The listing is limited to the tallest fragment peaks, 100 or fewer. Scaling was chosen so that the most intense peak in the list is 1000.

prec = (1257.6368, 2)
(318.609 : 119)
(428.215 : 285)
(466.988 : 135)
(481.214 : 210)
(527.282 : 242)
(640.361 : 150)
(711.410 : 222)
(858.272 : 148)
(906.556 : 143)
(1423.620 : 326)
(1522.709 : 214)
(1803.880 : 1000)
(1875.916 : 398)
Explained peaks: 1423.620 -> y13, 1522.709 -> y14 +V, 1803.880 -> y17 +PAL, 428.215 -> b4, 527.282 -> b5 +V, 640.361 -> b6 +L, 711.410 -> b7 +A
Match: NVVDVLAPALVGMDAADQFAVDQR (fairly high, 90%)
Mods: none | Molecular formula: C109H176N30O36S | Theoretical neutral mass: 2513.2584 Da | Share of listed intensity explained: 68% | Bonds covered: 6 of 23 | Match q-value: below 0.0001 | Protein match: Enolase (eno, Q1D401) | Species: Myxococcus xanthus | Residues whose order the peaks leave open: N1-D4, P8-L10, G12-R24

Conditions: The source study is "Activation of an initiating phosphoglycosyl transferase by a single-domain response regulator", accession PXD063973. The analysed material came from Myxococcus xanthus DK 1622. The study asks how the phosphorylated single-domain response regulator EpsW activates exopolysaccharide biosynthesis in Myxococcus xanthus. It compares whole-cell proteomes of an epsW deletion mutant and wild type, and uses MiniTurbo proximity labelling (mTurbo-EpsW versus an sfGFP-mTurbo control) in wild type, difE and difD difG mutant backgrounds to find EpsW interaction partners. Sample conditions: strain: DK1622 background; material: cells. Digestion protease: trypsin. The peptide ions were fragmented by HCD; the mass spectrometer was Orbitrap Exploris 480.